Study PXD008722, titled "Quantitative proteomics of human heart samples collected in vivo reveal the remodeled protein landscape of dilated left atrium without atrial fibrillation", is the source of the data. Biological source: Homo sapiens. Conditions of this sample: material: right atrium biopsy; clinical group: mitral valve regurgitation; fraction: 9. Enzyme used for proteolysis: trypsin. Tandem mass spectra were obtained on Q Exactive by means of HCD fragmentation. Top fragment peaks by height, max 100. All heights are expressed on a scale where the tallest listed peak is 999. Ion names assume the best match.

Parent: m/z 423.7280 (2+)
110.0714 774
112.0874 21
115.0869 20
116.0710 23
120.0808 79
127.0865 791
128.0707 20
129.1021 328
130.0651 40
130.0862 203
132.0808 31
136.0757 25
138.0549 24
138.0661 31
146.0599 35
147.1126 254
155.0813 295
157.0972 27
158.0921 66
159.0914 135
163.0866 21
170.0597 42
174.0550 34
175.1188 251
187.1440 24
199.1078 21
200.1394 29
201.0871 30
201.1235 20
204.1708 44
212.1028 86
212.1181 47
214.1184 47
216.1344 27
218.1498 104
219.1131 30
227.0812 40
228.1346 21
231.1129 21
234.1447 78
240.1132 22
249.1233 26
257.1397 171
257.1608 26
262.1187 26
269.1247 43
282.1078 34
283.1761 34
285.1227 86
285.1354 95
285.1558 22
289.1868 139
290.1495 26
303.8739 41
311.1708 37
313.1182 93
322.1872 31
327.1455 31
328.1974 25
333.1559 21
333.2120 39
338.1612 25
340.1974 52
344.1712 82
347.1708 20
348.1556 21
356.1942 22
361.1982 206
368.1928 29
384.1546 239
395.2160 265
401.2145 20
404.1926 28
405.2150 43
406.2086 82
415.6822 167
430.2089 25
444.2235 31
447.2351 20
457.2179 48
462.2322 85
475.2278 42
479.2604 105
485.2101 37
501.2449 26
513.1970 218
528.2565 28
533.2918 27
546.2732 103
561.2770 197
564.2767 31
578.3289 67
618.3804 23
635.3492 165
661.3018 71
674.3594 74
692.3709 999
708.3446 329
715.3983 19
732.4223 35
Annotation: 147.1126 (y1 +K), 218.1498 (y2 +A), 289.1868 (y3 +A), 479.2604 (y4 +W[Trp->Kynurenin]), 578.3289 (y5 +V), 635.3492 (y6 +G), 692.3709 (y7 +G), 395.2160 (y8 2+ +P), 155.0813 (b2 +GP), 212.1028 (b3 +G), 269.1247 (b4 +G), 368.1928 (b5 +V), 129.1021 (y1-H2O), 130.0862 (y1-NH3), 200.1394 (y2-H2O), 201.1235 (y2-NH3), 462.2322 (y4-NH3), 127.0865 (a2), 340.1974 (a5), 157.0972 (int GV), 214.1184 (int GGV), 262.1187 (int W[Trp->Kynurenin]A), 290.1495 (int VW[Trp->Kynurenin]), 311.1708 (int PGGV), 333.1559 (int W[Trp->Kynurenin]AA), 347.1708 (int GVW[Trp->Kynurenin]), 404.1926 (int GGVW[Trp->Kynurenin]), 501.2449 (int PGGVW[Trp->Kynurenin]), 159.0914 (imm W)
Sequences that fit:
  GPGGVW[Trp->Kynurenin]AAK 90%
Modifications: oxidation to kynurenine on W6 | Formula: C38H59N11O11 | Share of listed intensity explained: 47% | Bonds covered: 8 of 8 | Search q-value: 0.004 | Taxon: Homo sapiens | Order not fixed by the main ion series: none